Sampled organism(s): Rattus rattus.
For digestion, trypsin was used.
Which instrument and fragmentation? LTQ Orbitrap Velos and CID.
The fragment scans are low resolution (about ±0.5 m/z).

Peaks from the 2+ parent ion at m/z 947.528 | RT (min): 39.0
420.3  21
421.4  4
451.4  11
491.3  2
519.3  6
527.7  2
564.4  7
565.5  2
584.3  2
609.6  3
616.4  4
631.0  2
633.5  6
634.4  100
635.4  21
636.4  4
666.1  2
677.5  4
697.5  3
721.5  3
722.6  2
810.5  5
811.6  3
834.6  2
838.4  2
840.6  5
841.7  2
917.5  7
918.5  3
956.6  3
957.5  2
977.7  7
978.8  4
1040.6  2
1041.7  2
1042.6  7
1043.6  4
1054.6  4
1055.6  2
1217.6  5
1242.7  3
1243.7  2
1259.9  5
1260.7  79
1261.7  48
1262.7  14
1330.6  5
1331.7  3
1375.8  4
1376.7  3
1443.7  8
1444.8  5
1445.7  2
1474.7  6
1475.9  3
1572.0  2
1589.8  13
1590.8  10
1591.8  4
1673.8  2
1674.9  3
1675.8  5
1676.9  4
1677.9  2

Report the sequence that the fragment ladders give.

The 2+ precursor ion, m/z 947.528, has neutral mass 1893.041 Da.

y fragments, read from the C-terminus, starting with one water and one proton (19.018):
y1 451.4: +432.4 = K(+304.21)
y2 564.4: +113.0 = L/I
y3 677.5: +113.1 = L/I
y4 840.6: +163.1 = Y
y5 977.7: +137.1 = H
y 1260.7: +283.0 = a gap consistent with P + W
y 1375.8: +115.1 = D
Difference between MH+ and the last y ion: 518.2 = a gap consistent with D + V, or L/I + T, after taking off the terminal +304.21

b fragments, read from the N-terminus, starting with one proton (1.007):
b1 420.3: +419.3 = D with the terminal +304.21
b2 519.3: +99.0 = V
b3 634.4: +115.1 = D
b 917.5: +283.1 = a gap consistent with P + W
b 1054.6: +137.1 = H
b 1217.6: +163.0 = Y
b 1330.6: +113.0 = L/I
b 1443.7: +113.1 = L/I
Subtract the last b ion from the whole peptide (MH+, less water): 432.3 = K(+304.21)

Putting the steps together: [+304.2054]-DVD[283.1]HYLLK[+304.2054]. This is not a full sequence. Read L as L or I.

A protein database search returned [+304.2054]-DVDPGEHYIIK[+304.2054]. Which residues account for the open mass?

PGE accounts for the 283.1 gap (calc. 283.117).
Total: 1893.046 Da calculated, 1893.041 Da from the precursor.

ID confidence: 99%
Peak assignments: 634.4 b3; 1260.7 y8; 1261.7 y8 M+1; 420.3 b1; 635.4 b3 M+1; 451.4 y1; 1443.7 b10; 917.5 b6; 977.7 y5; 564.4 y2; 519.3 b2; 840.6 y4; 1444.8 b10 M+1; 1330.6 b9; 1217.6 b8; 1375.8 y9; 677.5 y3; 421.4 b1 M+1; 978.8 y5 M+1; 616.4 b3-H2O; 1054.6 b7; 1331.7 b9 M+1; 1242.7 y8-H2O; 1376.7 y9 M+1; 918.5 b6 M+1; 841.7 y4 M+1; 565.5 y2 M+1; 491.3 a2; 1055.6 b7 M+1